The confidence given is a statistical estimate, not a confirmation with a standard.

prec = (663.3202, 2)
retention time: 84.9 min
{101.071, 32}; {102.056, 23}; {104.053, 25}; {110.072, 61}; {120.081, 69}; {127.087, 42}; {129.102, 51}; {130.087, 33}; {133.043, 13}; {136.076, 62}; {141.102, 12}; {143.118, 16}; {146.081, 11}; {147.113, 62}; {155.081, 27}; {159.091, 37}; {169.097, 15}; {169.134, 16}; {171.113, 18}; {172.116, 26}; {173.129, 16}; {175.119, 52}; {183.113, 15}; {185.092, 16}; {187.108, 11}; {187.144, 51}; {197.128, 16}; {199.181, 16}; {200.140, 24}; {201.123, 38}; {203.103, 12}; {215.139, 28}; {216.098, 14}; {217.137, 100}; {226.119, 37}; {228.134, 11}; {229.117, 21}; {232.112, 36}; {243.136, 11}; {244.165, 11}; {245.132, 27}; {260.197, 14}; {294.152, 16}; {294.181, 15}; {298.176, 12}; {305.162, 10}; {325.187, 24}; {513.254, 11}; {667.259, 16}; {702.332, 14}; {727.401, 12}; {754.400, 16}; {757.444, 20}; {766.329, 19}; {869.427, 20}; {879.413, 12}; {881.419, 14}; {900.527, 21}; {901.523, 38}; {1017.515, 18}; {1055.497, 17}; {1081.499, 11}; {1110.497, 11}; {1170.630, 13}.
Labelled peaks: {"102.056": "imm(E)", "104.053": "imm(M)", "129.102": "y1-H2O", "130.087": "y1-NH3", "147.113": "y1", "217.137": "a2", "245.132": "b2", "294.152": "y2", "667.259": "y5", "702.332": "y6-CH4SO", "766.329": "y6", "879.413": "y7", "1017.515": "y9-CH4SO", "1081.499": "y9"}
ID: MLTTLVEDEM[Oxidation]K
How sure: almost certain, 99%
Modifications: oxidation on M10; Chemical formula: C55H96N12O21S2; Monoisotopic mass: 1324.6254 Da; Precursor mass error: +0.3 ppm; Bonds covered: 6 of 10; Protein match: 26S proteasome non-ATPase regulatory subunit 2 (rpn-1, Q9GZH5); Taxon: Caenorhabditis elegans; Precursor neutral mass: 1324.626 Da; Order taken from the database: M1-L2, E7-E9

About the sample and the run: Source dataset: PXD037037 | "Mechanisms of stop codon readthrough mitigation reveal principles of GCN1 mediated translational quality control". Species listed for the study: Caenorhabditis elegans and Homo sapiens. Digestion enzyme: trypsin. The measurements used Q Exactive HF as the mass spectrometer and HCD for fragmentation.